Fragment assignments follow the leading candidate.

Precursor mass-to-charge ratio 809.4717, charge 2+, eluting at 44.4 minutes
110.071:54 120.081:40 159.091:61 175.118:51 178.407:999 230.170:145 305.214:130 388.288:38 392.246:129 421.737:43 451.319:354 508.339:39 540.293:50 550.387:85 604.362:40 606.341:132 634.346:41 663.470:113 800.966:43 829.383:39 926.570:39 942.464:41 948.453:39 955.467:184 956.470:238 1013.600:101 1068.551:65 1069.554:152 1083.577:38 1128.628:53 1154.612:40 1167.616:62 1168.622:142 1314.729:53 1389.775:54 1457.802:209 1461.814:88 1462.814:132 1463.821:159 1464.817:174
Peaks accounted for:
451.319: y1 +K(tmtpro)
550.387: y2 +V
663.470: y3 +I
392.246: b1 +(tmtpro)-S
606.341: b3 +VD
955.467: b6 +SFD
1068.551: b7 +I
1167.616: b8 +V
120.081: Imm-F
305.214: tag ion
Top candidate: (tmtpro)-SVDSFDIVK(tmtpro) (almost certain, 99%)
Elemental formula: C61[13C]14H122N12[15N]4O22 | Calculated monoisotopic mass: 1616.9271 Da | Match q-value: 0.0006 | From protein: Syndetin (VPS50, Q96JG6) | Location: 63-71 | Protein's organism: Homo sapiens | Stretches of unproven order: V2-D3, S4-D6

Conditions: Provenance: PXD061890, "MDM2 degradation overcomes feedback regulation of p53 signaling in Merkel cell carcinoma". Species of origin: Homo sapiens. Proteins were cut into peptides with trypsin. Setup: Orbitrap Fusion Lumos, HCD.